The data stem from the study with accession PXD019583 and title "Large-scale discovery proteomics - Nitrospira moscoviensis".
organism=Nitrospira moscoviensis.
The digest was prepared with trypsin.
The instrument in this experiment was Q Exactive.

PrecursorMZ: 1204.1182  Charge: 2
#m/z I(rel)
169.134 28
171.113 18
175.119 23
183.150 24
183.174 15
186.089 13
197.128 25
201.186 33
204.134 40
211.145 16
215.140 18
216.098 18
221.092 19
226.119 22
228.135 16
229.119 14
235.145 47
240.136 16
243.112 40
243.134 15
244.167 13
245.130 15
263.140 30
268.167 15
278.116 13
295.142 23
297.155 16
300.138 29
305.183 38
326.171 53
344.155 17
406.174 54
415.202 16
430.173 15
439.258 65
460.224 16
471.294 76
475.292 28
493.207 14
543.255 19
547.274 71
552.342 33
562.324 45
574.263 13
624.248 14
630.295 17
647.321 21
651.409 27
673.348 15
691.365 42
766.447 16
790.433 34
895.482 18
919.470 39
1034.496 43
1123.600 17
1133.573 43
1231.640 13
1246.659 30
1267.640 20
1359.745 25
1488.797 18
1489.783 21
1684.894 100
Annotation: 204.134 [y2 +GK], 305.183 [y3 +T], 475.292 [y5 +GL], 562.324 [y6 +S], 691.365 [y7 +E], 790.433 [y8 +V], 919.470 [y9 +E], 1034.496 [y10 +D], 1133.573 [y11 +V], 1246.659 [y12 +I], 1359.745 [y13 +L], 1488.797 [y14 +E], 1684.894 [y16 +PV], 263.140 [b2 +VY], 673.348 [y7-H2O], 245.130 [b2-H2O], 574.263 [b6-H2O], 235.145 [a2], 243.112 [internal GGQ], 278.116 [internal YGG], 326.171 [internal PVE], 406.174 [internal YGGQ], 415.202 [internal SMPV], 439.258 [internal PVEL], 552.342 [internal PVELI], 651.409 [internal PVELIV]
Sequence: VYGGQSMPVELIVDEVESGLTGK (0.90)
Monoisotopic mass: 2406.1988 Da; Error: +9.6 ppm; Explained intensity: 54%; Protein match: Pyruvate:ferredoxin oxidoreductase alpha subunit (forA, A0A0K2G835); Organism: Nitrospira moscoviensis